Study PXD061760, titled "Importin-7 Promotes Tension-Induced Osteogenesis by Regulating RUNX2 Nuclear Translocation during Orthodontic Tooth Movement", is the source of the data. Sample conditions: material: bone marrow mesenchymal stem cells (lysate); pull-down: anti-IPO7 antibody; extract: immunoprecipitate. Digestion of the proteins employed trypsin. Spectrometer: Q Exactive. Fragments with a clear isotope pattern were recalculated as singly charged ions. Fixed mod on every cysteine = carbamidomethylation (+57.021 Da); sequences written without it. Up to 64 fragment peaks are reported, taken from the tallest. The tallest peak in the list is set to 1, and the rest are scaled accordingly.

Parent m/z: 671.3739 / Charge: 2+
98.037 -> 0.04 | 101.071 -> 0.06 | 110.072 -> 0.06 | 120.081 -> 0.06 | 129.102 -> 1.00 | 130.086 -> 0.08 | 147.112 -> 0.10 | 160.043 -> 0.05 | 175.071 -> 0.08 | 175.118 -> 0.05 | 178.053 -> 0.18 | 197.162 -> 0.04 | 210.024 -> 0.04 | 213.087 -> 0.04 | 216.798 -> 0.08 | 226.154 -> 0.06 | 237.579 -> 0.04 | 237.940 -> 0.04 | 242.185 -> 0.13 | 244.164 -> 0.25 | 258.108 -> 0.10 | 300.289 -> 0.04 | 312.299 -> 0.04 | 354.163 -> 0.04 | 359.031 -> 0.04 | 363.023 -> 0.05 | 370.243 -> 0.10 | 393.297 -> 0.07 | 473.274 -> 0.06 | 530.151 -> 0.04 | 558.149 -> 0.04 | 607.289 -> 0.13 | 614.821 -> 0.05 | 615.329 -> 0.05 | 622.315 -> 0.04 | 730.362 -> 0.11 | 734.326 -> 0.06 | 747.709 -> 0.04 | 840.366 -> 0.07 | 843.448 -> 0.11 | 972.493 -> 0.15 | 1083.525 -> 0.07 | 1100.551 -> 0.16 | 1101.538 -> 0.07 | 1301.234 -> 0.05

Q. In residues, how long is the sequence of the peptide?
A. Residue count: 11.

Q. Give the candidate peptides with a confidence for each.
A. LKQEIEQQTPK
Probability correct: 0.99

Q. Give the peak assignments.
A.
* 147.11 = y1
* 244.16 = y2
* 473.27 = y4
* 730.36 = y6
* 843.45 = y7
* 972.49 = y8
* 1100.55 = y9
* 614.82 = y10++
* 242.19 = b2
* 370.24 = b3
* 129.10 = y1-H2O
* 130.09 = y1-NH3
* 226.15 = y2-H2O
* 1083.53 = y9-NH3
* 101.07 = immonium Q

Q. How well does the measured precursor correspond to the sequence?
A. theoretical_mz=671.3723; error=+2.4 ppm.

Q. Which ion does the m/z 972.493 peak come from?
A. What appears at m/z 972.493 is y8, namely the last 8 residues (EIEQQTPK), charge 1+.

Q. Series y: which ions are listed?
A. y1, y2, y4, y6, y7, y8, y9 and y10.